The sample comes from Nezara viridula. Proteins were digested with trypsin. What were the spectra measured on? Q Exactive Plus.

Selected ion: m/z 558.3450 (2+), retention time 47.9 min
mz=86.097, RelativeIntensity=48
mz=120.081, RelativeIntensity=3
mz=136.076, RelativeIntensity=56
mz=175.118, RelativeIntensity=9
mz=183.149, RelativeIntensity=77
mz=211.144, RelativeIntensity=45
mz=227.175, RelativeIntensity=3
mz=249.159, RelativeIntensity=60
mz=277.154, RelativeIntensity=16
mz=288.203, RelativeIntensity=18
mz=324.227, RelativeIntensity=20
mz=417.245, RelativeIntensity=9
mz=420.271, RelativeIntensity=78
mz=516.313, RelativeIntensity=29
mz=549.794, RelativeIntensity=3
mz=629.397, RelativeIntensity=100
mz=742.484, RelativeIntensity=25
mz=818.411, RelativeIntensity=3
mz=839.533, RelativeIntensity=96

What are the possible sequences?
LYPILVELR
Certainty: 99%

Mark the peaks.
175.118 (y1), 288.203 (y2), 417.245 (y3), 516.313 (y4), 629.397 (y5), 742.484 (y6), 839.533 (y7), 420.271 (y7^2+), 277.154 (b2), 249.159 (a2), 183.149 (int PI-CO), 211.144 (int PI), 227.175 (int IL), 324.227 (int PIL), 86.097 (imm L/I), 136.076 (imm Y)